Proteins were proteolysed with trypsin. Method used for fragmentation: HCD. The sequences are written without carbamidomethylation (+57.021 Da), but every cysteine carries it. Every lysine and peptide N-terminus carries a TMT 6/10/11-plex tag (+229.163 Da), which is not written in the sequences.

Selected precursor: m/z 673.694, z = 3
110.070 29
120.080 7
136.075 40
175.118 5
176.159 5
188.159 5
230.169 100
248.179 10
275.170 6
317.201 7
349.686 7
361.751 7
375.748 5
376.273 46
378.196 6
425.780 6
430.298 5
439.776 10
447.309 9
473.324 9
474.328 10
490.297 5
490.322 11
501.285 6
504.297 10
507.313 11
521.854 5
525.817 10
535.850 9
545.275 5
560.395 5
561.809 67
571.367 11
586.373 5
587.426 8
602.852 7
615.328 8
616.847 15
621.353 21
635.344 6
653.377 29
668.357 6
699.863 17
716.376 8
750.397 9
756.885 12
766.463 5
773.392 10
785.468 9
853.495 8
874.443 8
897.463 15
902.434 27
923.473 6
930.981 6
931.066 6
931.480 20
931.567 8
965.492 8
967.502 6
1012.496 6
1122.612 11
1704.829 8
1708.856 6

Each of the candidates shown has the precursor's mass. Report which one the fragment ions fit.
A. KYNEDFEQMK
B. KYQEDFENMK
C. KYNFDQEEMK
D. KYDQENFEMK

Candidate B. b and y ions with a match: 5 for A, 15 for B, 5 for C and 8 for D.

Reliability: very strong, 99%
Explained peaks: 230.169: cleaved tag | 561.809: b5++ | 376.273: y1 | 136.075: immonium Y | 621.353: y3 | 699.863: b7++ | 897.463: y5 | 756.885: b8++ | 507.313: y2 | 1122.612: b5 | 439.776: b3++ | 504.297: b4++ | 750.397: y4 | 587.426: b1 | 120.080: immonium F | 1012.496: y6 | 635.344: b6++ | 375.748: b2++